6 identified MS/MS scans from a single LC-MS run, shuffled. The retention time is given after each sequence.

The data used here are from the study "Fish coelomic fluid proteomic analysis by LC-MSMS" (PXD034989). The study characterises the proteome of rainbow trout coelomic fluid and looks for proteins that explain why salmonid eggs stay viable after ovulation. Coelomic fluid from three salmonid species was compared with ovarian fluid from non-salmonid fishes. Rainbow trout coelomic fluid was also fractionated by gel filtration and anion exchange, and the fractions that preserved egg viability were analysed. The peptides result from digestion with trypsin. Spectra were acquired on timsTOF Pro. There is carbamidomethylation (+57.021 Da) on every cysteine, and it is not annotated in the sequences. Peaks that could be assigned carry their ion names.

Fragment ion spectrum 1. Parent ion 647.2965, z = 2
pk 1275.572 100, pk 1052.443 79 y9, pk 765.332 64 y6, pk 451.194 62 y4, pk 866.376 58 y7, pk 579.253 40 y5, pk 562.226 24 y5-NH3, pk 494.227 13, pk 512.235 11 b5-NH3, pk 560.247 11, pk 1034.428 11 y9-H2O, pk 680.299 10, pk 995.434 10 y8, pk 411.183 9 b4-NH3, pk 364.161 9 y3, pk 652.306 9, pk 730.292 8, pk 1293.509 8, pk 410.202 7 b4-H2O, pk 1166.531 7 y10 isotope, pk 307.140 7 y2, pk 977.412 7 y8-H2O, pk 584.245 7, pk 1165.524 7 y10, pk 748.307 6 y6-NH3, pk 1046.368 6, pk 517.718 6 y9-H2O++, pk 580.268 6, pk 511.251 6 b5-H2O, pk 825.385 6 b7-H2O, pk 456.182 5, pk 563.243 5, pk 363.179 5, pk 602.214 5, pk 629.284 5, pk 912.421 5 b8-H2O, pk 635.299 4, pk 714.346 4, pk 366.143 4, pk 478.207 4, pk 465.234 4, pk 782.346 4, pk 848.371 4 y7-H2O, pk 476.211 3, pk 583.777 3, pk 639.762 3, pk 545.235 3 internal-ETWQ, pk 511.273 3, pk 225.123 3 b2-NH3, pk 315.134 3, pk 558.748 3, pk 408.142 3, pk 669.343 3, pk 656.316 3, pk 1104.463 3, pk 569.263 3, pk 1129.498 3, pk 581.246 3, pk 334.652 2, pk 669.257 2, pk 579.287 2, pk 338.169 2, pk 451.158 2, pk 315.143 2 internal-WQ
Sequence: QLGETWQSGCK
Confidence: 0.99
Recorded at 24.4 min

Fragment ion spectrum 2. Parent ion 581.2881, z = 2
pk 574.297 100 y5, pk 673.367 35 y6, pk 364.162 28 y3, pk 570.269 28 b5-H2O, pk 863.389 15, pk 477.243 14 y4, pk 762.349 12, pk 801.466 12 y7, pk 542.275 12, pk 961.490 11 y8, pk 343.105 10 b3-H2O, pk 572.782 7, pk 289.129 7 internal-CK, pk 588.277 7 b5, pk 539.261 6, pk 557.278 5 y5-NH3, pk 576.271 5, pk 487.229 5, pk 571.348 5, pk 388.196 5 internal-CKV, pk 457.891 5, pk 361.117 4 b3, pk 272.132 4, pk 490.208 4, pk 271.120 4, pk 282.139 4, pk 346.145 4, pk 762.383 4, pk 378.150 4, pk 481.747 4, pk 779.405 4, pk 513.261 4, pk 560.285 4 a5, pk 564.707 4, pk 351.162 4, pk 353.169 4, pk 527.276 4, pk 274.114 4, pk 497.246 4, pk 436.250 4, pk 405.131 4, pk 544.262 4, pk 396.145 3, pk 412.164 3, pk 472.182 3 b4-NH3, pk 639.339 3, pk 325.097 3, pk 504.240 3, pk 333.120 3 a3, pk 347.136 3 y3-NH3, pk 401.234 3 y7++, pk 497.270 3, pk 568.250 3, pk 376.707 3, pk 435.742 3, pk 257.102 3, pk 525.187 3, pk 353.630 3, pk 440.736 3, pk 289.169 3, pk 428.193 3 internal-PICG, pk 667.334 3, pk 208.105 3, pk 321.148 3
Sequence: EACKVPICGK
Confidence: 0.99
Recorded at 11.3 min

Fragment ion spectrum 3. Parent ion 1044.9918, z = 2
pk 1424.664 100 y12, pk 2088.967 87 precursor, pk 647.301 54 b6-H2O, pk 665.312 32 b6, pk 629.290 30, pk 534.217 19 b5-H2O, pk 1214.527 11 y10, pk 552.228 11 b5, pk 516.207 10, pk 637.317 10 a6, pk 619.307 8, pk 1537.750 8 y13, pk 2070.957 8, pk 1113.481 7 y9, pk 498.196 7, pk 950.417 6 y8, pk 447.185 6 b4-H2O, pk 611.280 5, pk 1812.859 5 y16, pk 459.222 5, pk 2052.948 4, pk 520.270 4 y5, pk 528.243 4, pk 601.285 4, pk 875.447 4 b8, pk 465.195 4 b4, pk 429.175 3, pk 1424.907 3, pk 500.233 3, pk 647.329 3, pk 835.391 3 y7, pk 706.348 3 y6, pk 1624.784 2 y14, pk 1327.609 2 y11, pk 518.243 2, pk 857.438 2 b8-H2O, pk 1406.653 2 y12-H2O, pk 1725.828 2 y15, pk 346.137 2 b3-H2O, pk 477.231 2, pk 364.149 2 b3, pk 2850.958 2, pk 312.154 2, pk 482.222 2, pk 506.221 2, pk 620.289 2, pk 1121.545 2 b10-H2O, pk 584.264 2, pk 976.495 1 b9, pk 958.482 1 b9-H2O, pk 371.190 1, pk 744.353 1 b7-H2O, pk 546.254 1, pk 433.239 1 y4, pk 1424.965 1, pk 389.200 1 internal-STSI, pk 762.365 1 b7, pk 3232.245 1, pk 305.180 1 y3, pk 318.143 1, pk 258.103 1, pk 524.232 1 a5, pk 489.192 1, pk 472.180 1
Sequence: EFSTSIPITYDEWSQGTK
Confidence: 0.99
Recorded at 75.4 min

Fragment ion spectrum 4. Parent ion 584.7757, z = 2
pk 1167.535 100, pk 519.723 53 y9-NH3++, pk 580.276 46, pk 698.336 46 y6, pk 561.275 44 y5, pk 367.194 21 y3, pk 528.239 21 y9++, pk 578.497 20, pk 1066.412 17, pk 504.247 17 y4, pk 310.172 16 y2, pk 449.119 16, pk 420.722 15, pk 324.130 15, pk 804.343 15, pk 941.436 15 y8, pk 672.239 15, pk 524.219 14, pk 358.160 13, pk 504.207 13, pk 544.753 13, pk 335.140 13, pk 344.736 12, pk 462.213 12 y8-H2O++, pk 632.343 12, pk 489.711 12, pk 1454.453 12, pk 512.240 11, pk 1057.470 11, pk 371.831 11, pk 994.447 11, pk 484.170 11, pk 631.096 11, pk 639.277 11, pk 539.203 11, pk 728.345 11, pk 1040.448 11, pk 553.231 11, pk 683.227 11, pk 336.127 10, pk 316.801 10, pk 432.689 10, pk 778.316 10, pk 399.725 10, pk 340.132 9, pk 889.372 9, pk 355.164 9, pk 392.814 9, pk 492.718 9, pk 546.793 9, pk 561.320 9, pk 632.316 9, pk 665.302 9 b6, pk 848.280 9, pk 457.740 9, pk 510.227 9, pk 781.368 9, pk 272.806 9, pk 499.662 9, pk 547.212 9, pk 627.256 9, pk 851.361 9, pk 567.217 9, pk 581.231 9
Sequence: INENHGHGYK
Confidence: 0.99
Recorded at 1.4 min

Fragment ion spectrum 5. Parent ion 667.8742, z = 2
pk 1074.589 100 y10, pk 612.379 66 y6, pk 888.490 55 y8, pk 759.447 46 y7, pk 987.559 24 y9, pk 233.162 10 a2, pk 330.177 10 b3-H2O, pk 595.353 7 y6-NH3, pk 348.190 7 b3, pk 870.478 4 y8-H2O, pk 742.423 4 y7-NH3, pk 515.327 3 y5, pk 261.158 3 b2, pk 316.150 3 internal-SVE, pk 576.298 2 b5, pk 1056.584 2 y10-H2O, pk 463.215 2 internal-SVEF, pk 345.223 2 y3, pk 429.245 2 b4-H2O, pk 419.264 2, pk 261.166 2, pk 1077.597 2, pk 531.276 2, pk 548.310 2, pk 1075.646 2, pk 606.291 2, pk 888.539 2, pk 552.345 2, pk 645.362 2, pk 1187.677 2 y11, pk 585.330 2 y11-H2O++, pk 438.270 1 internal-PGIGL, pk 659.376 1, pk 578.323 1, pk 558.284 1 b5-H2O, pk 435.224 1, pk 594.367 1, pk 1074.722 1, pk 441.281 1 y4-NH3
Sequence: FISVEFPGIGLR
Confidence: 0.99
Recorded at 83.3 min

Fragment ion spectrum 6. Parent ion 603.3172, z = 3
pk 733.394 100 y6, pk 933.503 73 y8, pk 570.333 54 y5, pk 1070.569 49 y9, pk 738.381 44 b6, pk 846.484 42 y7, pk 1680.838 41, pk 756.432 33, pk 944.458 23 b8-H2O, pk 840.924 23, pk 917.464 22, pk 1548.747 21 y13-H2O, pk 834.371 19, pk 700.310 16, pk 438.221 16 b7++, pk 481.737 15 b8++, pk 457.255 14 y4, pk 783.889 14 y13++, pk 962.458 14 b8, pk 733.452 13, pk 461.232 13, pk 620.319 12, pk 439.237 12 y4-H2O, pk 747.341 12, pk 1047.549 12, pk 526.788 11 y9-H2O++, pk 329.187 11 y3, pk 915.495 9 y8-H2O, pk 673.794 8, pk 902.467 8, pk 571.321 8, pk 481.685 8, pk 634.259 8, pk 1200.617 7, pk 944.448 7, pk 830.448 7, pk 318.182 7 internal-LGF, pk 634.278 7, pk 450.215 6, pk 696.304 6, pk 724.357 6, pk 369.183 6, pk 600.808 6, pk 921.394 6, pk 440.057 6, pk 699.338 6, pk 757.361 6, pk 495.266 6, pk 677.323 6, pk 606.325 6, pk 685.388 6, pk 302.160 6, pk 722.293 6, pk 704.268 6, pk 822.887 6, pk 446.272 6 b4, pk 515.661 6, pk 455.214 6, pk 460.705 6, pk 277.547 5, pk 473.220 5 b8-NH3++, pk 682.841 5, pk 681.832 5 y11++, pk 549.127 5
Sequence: KLGFYEHSLYLQPGR
Confidence: 0.99
Recorded at 49.0 min